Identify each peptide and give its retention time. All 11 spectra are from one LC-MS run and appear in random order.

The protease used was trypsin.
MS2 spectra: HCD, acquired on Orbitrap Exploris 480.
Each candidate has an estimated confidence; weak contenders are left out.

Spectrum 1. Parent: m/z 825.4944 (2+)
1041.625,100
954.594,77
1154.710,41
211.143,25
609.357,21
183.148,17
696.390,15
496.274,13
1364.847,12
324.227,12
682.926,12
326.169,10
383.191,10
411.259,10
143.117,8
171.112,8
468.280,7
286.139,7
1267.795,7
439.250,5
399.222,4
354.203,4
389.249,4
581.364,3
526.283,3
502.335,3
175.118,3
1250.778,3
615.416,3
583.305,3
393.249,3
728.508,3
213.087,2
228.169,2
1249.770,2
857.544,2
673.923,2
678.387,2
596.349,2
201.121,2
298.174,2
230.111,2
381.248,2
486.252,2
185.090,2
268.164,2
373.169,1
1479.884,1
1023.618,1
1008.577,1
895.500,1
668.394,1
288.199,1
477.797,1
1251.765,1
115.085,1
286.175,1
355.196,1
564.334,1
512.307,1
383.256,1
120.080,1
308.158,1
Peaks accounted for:
* 143.117 = a2
* 171.112 = b2
* 175.118 = y1
* 183.148 = int. PL-CO
* 185.090 = int. SP
* 201.121 = int. LS
* 211.143 = int. PL
* 213.087 = int. DP
* 286.139 = b3
* 288.199 = y2
* 298.174 = int. LSP
* 324.227 = int. PLL
* 326.169 = int. LDP
* 355.196 = a4
* 383.191 = b4
* 389.249 = y3
* 411.259 = int. PLLS
* 439.250 = int. LDPL
* 468.280 = a5
* 477.797 = y8(2+)
* 496.274 = b5
* 502.335 = y4
* 512.307 = y9-H2O(2+)
* 581.364 = a6
* 609.357 = b6
* 615.416 = y5
* 668.394 = a7
* 673.923 = y12-H2O(2+)
* 682.926 = y12(2+)
* 696.390 = b7
* 857.544 = y7
* 954.594 = y8
* 1023.618 = y9-H2O
* 1041.625 = y9
* 1154.710 = y10
* 1250.778 = y11-NH3
* 1267.795 = y11
* 1364.847 = y12
* 1479.884 = y13
Leading candidate: GLDPLLSPELLLTLR
Conf.: confident
Next best: none found
Eluted at 127.8 min

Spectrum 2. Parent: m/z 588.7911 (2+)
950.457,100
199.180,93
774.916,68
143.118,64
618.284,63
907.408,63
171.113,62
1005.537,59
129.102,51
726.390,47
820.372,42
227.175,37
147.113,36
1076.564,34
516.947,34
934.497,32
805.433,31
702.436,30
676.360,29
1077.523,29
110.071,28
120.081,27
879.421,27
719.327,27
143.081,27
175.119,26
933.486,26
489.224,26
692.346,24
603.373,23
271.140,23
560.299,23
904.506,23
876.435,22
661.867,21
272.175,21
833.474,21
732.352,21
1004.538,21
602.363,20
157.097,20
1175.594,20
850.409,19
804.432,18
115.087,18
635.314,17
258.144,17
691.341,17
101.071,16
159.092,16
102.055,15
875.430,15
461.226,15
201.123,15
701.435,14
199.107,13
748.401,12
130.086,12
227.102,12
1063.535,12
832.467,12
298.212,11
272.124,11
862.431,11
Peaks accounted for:
* 129.102 = a2
* 157.097 = b2
* 159.092 = W immonium
* 175.119 = y1
* 618.284 = y4
* 719.327 = y5
* 820.372 = y6
* 907.408 = y7
* 1077.523 = y9
Leading candidate: VGLSTTPC[Carbamidomethyl]WR
Conf.: probable
Next best: none found
Eluted at 71.9 min

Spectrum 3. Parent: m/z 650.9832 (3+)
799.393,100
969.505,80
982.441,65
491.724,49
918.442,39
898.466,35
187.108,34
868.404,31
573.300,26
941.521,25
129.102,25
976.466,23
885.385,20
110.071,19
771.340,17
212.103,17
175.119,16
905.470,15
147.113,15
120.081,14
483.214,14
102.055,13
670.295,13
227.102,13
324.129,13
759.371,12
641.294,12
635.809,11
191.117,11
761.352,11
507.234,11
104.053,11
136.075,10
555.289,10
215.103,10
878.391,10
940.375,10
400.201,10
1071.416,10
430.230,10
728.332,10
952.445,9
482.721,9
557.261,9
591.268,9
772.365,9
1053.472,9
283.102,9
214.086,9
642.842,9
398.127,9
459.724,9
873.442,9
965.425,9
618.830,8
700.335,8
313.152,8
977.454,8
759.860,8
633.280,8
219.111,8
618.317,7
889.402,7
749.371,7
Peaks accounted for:
* 102.055 = E immonium
* 104.053 = M immonium
* 136.075 = Y immonium
* 175.119 = y1
* 212.103 = int. PN
* 227.102 = int. PE
* 313.152 = int. PNT
* 400.201 = b7(2+)
* 459.724 = y8-CH4SO(2+)
* 482.721 = y8-H2O(2+)
* 483.214 = y8-NH3(2+)
* 491.724 = y8(2+)
* 507.234 = y4
* 555.289 = b5-H2O
* 573.300 = b5
* 641.294 = y11(2+)
* 670.295 = y5
* 771.340 = y6
* 799.393 = b7
* 885.385 = y7
* 889.402 = y16-NH3(2+)
* 898.466 = b8
* 918.442 = y8-CH4SO
* 965.425 = y8-NH3
* 969.505 = b9
* 982.441 = y8
* 1053.472 = y9
Leading candidate: RTDLSPEVAPNTYNAM[Oxidation]R
Conf.: confident
Next best: none found
Eluted at 58.1 min

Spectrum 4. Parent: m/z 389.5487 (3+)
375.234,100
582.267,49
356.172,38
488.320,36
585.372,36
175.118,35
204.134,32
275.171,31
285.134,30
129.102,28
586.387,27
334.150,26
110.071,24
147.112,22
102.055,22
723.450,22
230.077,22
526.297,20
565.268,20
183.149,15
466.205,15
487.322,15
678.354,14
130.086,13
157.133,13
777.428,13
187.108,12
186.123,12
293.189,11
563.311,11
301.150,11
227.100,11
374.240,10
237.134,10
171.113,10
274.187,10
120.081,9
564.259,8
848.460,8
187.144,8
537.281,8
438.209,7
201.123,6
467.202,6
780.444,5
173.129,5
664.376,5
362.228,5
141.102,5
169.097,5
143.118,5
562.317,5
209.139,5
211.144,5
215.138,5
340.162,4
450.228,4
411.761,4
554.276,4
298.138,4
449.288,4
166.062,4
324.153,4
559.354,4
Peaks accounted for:
* 102.055 = E immonium
* 110.071 = H immonium
* 120.081 = F immonium
* 175.118 = y1
* 274.187 = y2
* 285.134 = b2
* 293.189 = y5(2+)
* 298.138 = int. APE
* 324.153 = int. PEP
* 340.162 = b6(2+)
* 356.172 = b3
* 375.234 = y3
* 488.320 = y4
* 564.259 = b5-H2O
* 582.267 = b5
* 585.372 = y5
Leading candidate: FHAPEPITVR
Conf.: confident
Next best: none found
Probably co-isolated: IGGDVHVLVAGK (3+, m/z 388.90): y1 147.112, b2 171.113, y2 204.134, y3 275.171, y4 374.240, y5 487.322, b7 678.354, y7 723.450
Eluted at 59.1 min

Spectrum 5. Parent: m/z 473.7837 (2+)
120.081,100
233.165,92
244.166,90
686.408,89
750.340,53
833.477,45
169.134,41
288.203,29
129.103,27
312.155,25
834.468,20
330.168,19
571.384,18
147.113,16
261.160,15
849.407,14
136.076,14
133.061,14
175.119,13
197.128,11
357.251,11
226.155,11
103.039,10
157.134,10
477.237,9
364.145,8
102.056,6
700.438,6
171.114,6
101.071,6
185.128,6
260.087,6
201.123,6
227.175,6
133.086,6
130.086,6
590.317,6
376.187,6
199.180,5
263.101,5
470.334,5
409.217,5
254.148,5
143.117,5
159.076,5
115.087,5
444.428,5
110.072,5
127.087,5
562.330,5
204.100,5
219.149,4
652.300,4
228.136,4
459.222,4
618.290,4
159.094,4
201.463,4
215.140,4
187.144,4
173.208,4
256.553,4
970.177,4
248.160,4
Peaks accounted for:
* 120.081 = F immonium
* 129.103 = y1-H2O
* 130.086 = y1-NH3
* 147.113 = y1
* 187.144 = int. TL-CO
* 197.128 = int. TL-H2O
* 199.180 = int. LL-CO
* 215.140 = int. TL
* 226.155 = y2-H2O
* 227.175 = int. LL
* 233.165 = a2
* 244.166 = y2
* 261.160 = b2
* 263.101 = int. FD
* 312.155 = int. DTL-H2O
* 330.168 = int. DTL
* 357.251 = y3
* 376.187 = b3
* 459.222 = b4-H2O
* 470.334 = y4
* 477.237 = b4
* 571.384 = y5
* 590.317 = b5
* 686.408 = y6
* 833.477 = y7
Leading candidate: LFDTLLPK
Conf.: confident
Next best: none found
Eluted at 100.9 min

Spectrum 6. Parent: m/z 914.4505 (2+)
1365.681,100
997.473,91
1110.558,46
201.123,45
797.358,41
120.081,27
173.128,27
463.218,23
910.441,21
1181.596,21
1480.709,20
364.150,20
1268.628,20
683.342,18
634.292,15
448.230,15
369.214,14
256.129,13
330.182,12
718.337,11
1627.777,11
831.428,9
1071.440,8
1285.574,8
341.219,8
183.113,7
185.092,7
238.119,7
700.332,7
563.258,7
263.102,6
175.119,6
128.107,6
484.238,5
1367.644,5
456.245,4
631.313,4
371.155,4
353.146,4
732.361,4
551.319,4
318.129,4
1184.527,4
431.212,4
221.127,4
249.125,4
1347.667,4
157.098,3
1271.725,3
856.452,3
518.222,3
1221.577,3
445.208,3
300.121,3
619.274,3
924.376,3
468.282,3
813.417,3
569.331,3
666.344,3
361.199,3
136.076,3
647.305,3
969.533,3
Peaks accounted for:
* 120.081 = F immonium
* 136.076 = Y immonium
* 157.098 = int. PS-CO
* 173.128 = a2
* 175.119 = y1
* 183.113 = b2-H2O
* 185.092 = int. PS
* 201.123 = b2
* 221.127 = int. TF-CO
* 238.119 = int. PSA-H2O
* 249.125 = int. TF
* 256.129 = int. PSA
* 263.102 = int. FD
* 300.121 = int. DPS
* 330.182 = b3-H2O
* 361.199 = y2
* 364.150 = int. TFD
* 369.214 = int. PSAI
* 371.155 = int. DPSA
* 445.208 = b4-H2O
* 448.230 = y3
* 456.245 = int. PSAIS
* 463.218 = b4
* 563.258 = y4
* 569.331 = int. PSAISI
* 634.292 = y5
* 647.305 = b6
* 683.342 = y12(2+)
* 700.332 = b7-H2O
* 718.337 = b7
* 797.358 = y6
* 813.417 = b8-H2O
* 831.428 = b8
* 910.441 = y7
* 997.473 = y8
* 1110.558 = y9
* 1181.596 = y10
* 1268.628 = y11
* 1347.667 = y12-H2O
* 1365.681 = y12
* 1480.709 = y13
* 1627.777 = y14
Leading candidate: VTFDPSAISIYADSWR
Conf.: confident
Next best: none found
Probably co-isolated: TTDLLTLFDADEATM[Oxidation]R (2+, m/z 914.93): b3 318.129, b4 431.212, y8 924.376, y9 1071.440, y10 1184.527, y11 1285.574
Eluted at 120.4 min

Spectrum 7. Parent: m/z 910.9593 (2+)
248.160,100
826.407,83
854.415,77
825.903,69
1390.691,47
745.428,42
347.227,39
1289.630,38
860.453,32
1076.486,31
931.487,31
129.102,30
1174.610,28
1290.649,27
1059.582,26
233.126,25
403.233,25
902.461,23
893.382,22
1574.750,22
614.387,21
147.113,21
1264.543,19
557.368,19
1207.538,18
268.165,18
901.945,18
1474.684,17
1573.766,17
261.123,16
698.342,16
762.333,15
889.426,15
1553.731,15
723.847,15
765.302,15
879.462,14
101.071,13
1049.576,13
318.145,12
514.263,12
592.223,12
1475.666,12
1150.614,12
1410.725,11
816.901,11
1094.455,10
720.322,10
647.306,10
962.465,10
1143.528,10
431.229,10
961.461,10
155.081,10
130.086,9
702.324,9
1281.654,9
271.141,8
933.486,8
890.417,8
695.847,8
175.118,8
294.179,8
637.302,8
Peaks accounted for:
* 129.102 = y1-H2O
* 130.086 = y1-NH3
* 147.113 = y1
* 155.081 = int. GP
* 233.126 = int. PY-CO
* 248.160 = y2
* 261.123 = int. PY
* 268.165 = b3
* 318.145 = int. GPY
* 347.227 = y3
* 403.233 = a4
* 431.229 = b4
* 514.263 = b5-H2O
* 557.368 = y5
* 592.223 = int. PYTDD
* 614.387 = y6
* 647.306 = b6
* 695.847 = y13(2+)
* 720.322 = int. PYTDDK
* 745.428 = y7
* 762.333 = b7
* 816.901 = y15-H2O(2+)
* 825.903 = y15(2+)
* 826.407 = y15(2+) 13C
* 854.415 = y16(2+)
* 860.453 = y8
* 890.417 = b8
* 901.945 = precursor-H2O(2+)
* 931.487 = y9
* 961.461 = b9
* 962.465 = b9 13C
* 1059.582 = y10
* 1076.486 = b10
* 1174.610 = y11
* 1207.538 = b11
* 1264.543 = b12
* 1289.630 = y12
* 1390.691 = y13
* 1474.684 = b14
* 1553.731 = y14
* 1573.766 = b15
Leading candidate: IGPYTDDKADMGPLVTK
Conf.: confident
Next best: none found
Eluted at 75.1 min

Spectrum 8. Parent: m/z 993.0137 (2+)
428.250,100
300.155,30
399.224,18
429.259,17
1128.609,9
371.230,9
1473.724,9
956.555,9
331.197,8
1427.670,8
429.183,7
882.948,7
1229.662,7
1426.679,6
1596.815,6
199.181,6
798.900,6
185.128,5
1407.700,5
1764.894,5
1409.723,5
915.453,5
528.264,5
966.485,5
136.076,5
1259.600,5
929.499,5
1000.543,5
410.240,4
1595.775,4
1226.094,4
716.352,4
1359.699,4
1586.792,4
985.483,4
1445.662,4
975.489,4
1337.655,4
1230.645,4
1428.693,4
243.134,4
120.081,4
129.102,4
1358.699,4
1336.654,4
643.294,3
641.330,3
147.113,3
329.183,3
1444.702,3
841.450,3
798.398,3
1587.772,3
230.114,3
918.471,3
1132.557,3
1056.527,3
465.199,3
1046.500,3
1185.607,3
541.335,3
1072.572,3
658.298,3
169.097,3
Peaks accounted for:
* 129.102 = y1-H2O
* 147.113 = y1
* 185.128 = b2
* 230.114 = int. TGA
* 300.155 = b3
* 331.197 = y3
* 371.230 = a4
* 399.224 = b4
* 410.240 = y4-H2O
* 428.250 = y4
* 541.335 = y5
* 985.483 = b10
* 1000.543 = y9
* 1056.527 = b11
* 1128.609 = y11
* 1229.662 = y12
* 1358.699 = y13
* 1359.699 = y13 13C
* 1409.723 = y14-CH4SO
* 1426.679 = b14-H2O
* 1427.670 = b14-NH3
* 1444.702 = b14
* 1473.724 = y14
Leading candidate: AIDVIDETGAAQM[Oxidation]LLPPSK
Conf.: confident
Next best: none found
Eluted at 110.1 min

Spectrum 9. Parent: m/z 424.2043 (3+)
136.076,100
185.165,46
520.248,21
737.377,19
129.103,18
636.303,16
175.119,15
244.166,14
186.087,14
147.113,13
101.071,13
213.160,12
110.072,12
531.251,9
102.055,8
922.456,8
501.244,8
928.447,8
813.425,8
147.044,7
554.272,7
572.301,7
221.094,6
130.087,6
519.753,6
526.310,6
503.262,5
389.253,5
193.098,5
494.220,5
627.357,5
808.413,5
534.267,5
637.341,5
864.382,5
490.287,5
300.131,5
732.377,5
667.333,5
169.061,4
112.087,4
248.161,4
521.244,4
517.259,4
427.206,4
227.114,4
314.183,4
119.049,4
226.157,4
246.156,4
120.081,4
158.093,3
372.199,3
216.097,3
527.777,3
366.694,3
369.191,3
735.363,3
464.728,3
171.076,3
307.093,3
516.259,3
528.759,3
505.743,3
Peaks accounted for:
* 101.071 = Q immonium
* 110.072 = H immonium
* 129.103 = y1-H2O
* 130.087 = y1-NH3
* 136.076 = Y immonium
* 147.113 = y1
* 193.098 = a2
* 221.094 = b2
* 226.157 = y2-H2O
* 244.166 = y2
* 300.131 = int. GQN
* 369.191 = y7(2+)
* 494.220 = int. PHAGM
* 503.262 = y5
* 554.272 = y11(2+)
* 737.377 = y7
* 808.413 = y8
* 922.456 = y9
Leading candidate: YGQNAPHAGMPK
Conf.: confident
Next best: none found
Eluted at 37.9 min

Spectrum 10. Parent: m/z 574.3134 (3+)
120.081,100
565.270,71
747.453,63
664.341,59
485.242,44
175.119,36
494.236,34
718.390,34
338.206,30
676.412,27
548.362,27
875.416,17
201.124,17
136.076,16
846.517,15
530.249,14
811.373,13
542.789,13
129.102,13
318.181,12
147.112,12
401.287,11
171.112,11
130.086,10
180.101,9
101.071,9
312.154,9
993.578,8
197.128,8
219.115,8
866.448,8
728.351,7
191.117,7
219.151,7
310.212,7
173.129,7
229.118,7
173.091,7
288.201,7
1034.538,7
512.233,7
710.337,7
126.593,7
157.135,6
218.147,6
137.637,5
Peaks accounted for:
* 101.071 = Q immonium
* 120.081 = F immonium
* 171.112 = int. VA
* 173.129 = a2
* 175.119 = y1
* 201.124 = b2
* 288.201 = y2
* 312.154 = b3-H2O
* 318.181 = int. FVA
* 401.287 = y3
* 512.233 = b5-H2O
* 530.249 = b5
* 548.362 = y4
* 676.412 = y5
* 710.337 = b7-H2O
* 728.351 = b7
* 747.453 = y6
* 846.517 = y7
* 875.416 = b8
* 993.578 = y8
Leading candidate: LSEAEPTFVAQFLLR
Conf.: confident
Next best: none found
Eluted at 121.9 min

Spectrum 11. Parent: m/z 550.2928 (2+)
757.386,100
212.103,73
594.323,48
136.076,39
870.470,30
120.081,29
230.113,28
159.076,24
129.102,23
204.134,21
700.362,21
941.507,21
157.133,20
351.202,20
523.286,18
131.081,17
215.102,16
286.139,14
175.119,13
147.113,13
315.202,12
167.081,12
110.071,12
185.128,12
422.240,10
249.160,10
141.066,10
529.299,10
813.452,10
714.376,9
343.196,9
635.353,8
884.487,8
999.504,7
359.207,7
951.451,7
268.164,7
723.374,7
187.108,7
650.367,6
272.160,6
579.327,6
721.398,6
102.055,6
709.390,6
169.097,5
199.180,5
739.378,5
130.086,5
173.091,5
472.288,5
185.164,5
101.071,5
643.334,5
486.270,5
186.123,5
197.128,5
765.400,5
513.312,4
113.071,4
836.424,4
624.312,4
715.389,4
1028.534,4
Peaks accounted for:
* 120.081 = F immonium
* 129.102 = y1-H2O
* 130.086 = y1-NH3
* 131.081 = a2
* 136.076 = Y immonium
* 141.066 = b2-H2O
* 147.113 = y1
* 157.133 = int. AL-CO
* 159.076 = b2
* 173.091 = int. AT
* 185.128 = int. AL
* 186.123 = y2-H2O
* 187.108 = y2-NH3
* 204.134 = y2
* 212.103 = b3-H2O
* 230.113 = b3
* 272.160 = int. SAL
* 315.202 = a4
* 343.196 = b4
* 351.202 = y3
* 422.240 = y4
* 523.286 = y5
* 594.323 = y6
* 739.378 = y7-H2O
* 757.386 = y7
* 870.470 = y8
* 941.507 = y9
* 1028.534 = y10
Leading candidate: ASALYATAFGK
Conf.: confident
Next best: none found
Eluted at 71.0 min